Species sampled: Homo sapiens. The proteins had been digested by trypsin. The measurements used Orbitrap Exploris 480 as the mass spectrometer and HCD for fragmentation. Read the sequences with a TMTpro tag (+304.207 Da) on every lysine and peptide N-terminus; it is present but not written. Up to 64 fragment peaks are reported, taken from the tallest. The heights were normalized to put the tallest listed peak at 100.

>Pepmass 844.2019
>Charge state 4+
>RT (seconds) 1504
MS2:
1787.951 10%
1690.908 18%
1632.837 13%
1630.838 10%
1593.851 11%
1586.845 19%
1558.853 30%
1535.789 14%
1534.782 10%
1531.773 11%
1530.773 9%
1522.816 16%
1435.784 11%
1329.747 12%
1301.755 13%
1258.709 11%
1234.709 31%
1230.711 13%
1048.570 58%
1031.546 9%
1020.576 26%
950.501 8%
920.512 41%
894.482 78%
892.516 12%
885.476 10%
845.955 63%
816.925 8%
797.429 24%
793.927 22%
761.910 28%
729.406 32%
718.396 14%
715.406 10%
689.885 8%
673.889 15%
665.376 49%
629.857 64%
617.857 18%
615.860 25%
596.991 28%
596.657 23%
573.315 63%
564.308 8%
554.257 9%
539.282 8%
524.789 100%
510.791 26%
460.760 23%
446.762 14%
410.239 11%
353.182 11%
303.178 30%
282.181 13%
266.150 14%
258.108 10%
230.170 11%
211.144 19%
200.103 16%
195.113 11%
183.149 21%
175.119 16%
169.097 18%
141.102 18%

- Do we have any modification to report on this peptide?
  Modifications to report: none.

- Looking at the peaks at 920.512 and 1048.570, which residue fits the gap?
  The difference is 128.058, which corresponds to glutamine (Q), residue mass 128.059.

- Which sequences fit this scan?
  RATASEQPLAQEPPASGGSPATTKEQR
Conf.: 99%
Close rivals: nothing close

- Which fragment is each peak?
  y1 175.119, y2 303.178, y8 1234.709, y8++ 617.857, y10++ 689.885, y11 1435.784, y11++ 718.396, y12 1522.816, y12++ 761.910, y13 1593.851, y13++ 797.429, y14 1690.908, y14++ 845.955, y14+++ 564.308, y15 1787.951, y15++ 894.482, y15+++ 596.657, b6 920.512, b6++ 460.760, b7 1048.570, b7++ 524.789, b8++ 573.315, b9 1258.709, b9++ 629.857, b10 1329.747, b10++ 665.376, b11++ 729.406, b12 1586.845, b12++ 793.927, y15-H2O++ 885.476, b7-NH3 1031.546, a6 892.516, a7 1020.576, a9 1230.711, a10 1301.755, a12 1558.853, int(PA-CO) 141.102, int(PA) 169.097, int(PL-CO) 183.149, int(PP) 195.113, int(AQ) 200.103, int(PL) 211.144, int(EQ) 258.108, int(PPA) 266.150, int(PLA) 282.181, int(PPAS) 353.182, int(QPLA) 410.239, int(PLAQE) 539.282, y15+++ iso1 596.991

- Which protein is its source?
  Ladinin-1 (LAD1, O00515), residues 283 to 309.

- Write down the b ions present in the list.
  b6, b7, b8, b9, b10, b11 and b12.

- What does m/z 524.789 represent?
  The signal at m/z 524.789 corresponds to b7++, namely the first 7 residues (RATASEQ), charge 2+.

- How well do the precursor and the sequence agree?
  Using the theoretical m/z of 844.2043, one obtains an error of -2.9 ppm.